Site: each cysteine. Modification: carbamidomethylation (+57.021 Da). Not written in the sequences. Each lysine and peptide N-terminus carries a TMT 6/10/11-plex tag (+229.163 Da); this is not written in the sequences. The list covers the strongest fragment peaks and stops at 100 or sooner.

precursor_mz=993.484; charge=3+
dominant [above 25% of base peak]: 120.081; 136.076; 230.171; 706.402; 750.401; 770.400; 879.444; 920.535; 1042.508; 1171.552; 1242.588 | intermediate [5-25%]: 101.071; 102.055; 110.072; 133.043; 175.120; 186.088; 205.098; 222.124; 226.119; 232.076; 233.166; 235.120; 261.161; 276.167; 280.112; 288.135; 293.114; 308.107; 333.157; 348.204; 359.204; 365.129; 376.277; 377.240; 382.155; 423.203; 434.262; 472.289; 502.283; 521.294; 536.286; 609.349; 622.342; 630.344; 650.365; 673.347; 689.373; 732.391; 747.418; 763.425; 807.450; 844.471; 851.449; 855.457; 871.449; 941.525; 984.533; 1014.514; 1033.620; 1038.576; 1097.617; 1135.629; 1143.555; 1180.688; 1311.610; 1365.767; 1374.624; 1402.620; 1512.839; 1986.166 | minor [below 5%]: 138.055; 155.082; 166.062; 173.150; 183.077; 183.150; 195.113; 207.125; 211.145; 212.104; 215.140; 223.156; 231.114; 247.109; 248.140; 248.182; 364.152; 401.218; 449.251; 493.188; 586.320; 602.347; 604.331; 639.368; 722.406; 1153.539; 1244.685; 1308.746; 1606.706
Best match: FGSTQEYEACFGQFILTPHIM(ox)TR (secure, 99%)
Mods: oxidation on M21; Molecular formula: C131[13C]4H201N32[15N]O39S2; Bonds covered: 21 of 22; From protein: Multifunctional protein CAD (CAD, P27708); Location: 2152-2174; Protein's organism: Homo sapiens; Observed mass: 2977.430 Da; Order taken from the database: F11-G12
Explained peaks: 879.444 is b(6), 136.076 is imm Y, 120.081 is imm F, 1171.552 is b(8), 706.402 is y(6)-CH4SO, 1042.508 is b(7), 1242.588 is b(9), 230.171 is cleaved tag, 770.400 is y(6), 750.401 is b(5), 920.535 is y(8)-CH4SO, 1033.620 is y(9)-CH4SO, 133.043 is imm C(cam), 1180.688 is y(10)-CH4SO, 807.450 is y(7)-CH4SO, 293.114 is EY internal, 333.157 is FGQ internal, 235.120 is PH internal, 673.347 is y(5), 622.342 is b(4), 1365.767 is y(12)-CH4SO, 1402.620 is b(10), 280.112 is CF-CO internal, 175.120 is y(1), 984.533 is y(8), 101.071 is imm Q, 110.072 is imm H, 186.088 is GQ internal, 102.055 is imm E, 871.449 is y(7), 851.449 is a(6), 609.349 is y(5)-CH4SO, 521.294 is b(3), 308.107 is CF internal, 1143.555 is a(8), 365.129 is CFG internal, 359.204 is y(3)-CH4SO, 472.289 is y(4)-CH4SO, 732.391 is b(5)-H2O, 377.240 is b(1), 1014.514 is a(7), 232.076 is AC internal, 233.166 is FI-CO internal, 536.286 is y(4), 261.161 is FI internal, 1512.839 is y(13)-CH4SO, 348.204 is PHI internal, 1374.624 is a(10), 1097.617 is y(9), 205.098 is FG internal, 434.262 is b(2), 276.167 is y(2), 423.203 is y(3), 722.406 is a(5), 364.152 is YEA internal, 1308.746 is y(11)-CH4SO, 1153.539 is b(8)-H2O, 604.331 is b(4)-H2O, 215.140 is LT internal, 1606.706 is b(12), 212.104 is y(3)^2+, 493.188 is CFGQ internal, 207.125 is PH-CO internal, 1244.685 is y(10), 449.251 is LTPH internal

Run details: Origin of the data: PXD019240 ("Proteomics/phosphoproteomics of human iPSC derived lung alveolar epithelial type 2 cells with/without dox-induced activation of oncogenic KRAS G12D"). This one is from Homo sapiens. Experimental condition: strain: iPSC line with NKX2-1 GFP and SFTPC tdTomato reporters; material: iPSC-derived alveolar epithelial type 2 cells; genotype: doxycycline-inducible KRAS G12D in AAVS1; extract: whole proteome; tmt mix: doxycycline vs vehicle. Proteolysis: trypsin. Acquisition instrument: Q Exactive HF-X. Multiply charged fragments may be listed at their singly charged m/z, since the data were charge-deconvoluted.